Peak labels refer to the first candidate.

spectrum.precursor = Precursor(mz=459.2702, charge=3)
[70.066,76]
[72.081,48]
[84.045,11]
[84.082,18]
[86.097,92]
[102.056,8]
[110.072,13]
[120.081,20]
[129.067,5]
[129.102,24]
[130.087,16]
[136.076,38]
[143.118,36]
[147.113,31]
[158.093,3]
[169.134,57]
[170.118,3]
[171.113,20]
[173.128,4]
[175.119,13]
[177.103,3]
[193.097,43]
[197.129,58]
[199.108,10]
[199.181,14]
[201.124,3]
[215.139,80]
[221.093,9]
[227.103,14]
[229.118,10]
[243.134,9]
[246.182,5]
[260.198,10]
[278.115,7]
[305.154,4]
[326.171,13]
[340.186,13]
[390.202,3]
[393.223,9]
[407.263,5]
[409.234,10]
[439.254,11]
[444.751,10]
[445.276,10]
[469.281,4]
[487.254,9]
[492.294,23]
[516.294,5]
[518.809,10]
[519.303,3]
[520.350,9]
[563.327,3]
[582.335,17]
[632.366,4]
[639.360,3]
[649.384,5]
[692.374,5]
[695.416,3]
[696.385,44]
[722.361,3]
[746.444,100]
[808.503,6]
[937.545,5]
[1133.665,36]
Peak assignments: 147.11: y1; 246.18: y2; 445.28: y4; 582.34: y5; 695.42: y6; 808.50: y7; 937.55: y8; 469.28: y8(2+); 518.81: y9(2+); 1133.67: y10; 243.13: b2; 340.19: b3; 439.25: b4; 129.10: y1-18; 130.09: y1-17; 102.06: a1; 215.14: a2; 143.12: int(AV-28); 169.13: int(PV-28); 171.11: int(AV); 197.13: int(PV); 201.12: int(VE-28); 229.12: int(VE); 326.17: int(PVE); 492.29: int(LIHQ); 70.07: imm P; 72.08: imm V; 84.05: imm E-18; 84.08: imm K-17; 86.10: imm L/I; 110.07: imm H
Top hit: EIPVELIHQAVK - secure, 99%
PTMs: none
Molecular formula: C63H106N16O18
Calculated mass: 1374.7871 Da
Error: +1.2 ppm
Bonds covered: 9 of 11
Measured neutral mass: 1374.789 Da

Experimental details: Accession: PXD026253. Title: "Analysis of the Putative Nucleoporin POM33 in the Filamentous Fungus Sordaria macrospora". Organism of origin: Sordaria macrospora. Sample conditions: material: mycelium; medium: biomalt maize medium (BMM), liquid; time: 3 days growth; extract: anti-TagRFP-T pulldown, in-gel tryptic digest. Protease used: trypsin. The peptides were measured on Q Exactive HF. Fragments with a clear isotope pattern were recalculated as singly charged ions.